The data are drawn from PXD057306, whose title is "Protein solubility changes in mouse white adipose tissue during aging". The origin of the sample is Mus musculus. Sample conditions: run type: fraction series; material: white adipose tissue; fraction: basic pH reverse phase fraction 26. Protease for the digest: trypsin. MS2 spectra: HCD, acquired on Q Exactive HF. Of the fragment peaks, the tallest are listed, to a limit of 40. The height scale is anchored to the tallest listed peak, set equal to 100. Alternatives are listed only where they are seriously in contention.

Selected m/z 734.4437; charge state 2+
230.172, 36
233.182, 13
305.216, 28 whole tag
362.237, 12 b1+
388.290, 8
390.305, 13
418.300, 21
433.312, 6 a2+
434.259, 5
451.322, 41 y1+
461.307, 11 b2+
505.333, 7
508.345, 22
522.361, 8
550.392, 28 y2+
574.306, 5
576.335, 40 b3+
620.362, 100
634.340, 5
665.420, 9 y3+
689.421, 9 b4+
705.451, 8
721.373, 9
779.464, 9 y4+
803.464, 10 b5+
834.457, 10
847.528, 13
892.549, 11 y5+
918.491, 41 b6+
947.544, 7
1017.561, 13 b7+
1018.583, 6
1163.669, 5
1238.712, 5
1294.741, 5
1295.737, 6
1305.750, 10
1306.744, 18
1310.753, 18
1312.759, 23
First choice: [+304.2071]-GVDLNDVK[+304.2071] 99%
Modified residues: a TMTpro tag on the N-terminus and a TMTpro tag on K8 | Elemental formula: C52[13C]14H112N12[15N]4O20 | Monoisotopic mass: 1466.8590 Da | Precursor error: +9.4 ppm | Explained intensity: 41% | Protein: Complement component C9 (C9, P06683) | Location: 369-376 | Taxon: Mus musculus | Measured neutral mass: 1466.873 Da | Order not shown by the fragments: none